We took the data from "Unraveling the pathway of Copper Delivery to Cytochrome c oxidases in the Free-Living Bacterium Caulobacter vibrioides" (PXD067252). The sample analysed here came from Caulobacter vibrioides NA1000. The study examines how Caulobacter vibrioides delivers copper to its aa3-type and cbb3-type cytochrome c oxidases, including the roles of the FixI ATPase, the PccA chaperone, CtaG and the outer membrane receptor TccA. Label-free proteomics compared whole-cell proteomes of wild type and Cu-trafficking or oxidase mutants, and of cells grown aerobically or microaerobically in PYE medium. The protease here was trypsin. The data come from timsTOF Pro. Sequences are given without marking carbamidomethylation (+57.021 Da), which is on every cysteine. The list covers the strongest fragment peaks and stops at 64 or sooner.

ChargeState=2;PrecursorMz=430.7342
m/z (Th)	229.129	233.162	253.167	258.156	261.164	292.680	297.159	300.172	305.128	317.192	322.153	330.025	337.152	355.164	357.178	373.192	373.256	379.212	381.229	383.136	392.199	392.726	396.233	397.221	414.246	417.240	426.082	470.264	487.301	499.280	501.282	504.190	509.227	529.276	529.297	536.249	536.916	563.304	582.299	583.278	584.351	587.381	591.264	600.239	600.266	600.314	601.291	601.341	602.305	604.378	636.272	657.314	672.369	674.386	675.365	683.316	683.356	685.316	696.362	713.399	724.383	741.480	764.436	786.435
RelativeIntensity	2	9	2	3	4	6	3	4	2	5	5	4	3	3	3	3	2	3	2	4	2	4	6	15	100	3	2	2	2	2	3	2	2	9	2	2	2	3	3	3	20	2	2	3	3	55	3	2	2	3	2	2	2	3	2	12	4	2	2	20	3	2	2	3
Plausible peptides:
#1 FIADPAAR (prob. 0.99)
Mods: none | Theoretical neutral mass: 859.4552 Da | Precursor error: -1.6 ppm | From protein: Phytoene/squalene synthase family protein (CCNA_02066, A0A0H3CB12) | Residues: 24-31 | Precursor neutral mass: 859.454 Da | Order not shown by the fragments: A6-R8
Peak assignments:
- 229.129: y_2-NH3
- 233.162: a_2
- 261.164: b_2
- 300.172: y_3-NH3
- 317.192: y_3
- 355.164: internal ADPA
- 397.221: y_4-NH3
- 414.246: y_4
- 529.276: y_5
- 582.299: y_6-H2O
- 583.278: y_6-NH3
- 600.314: y_6
- 696.362: y_7-NH3
- 713.399: y_7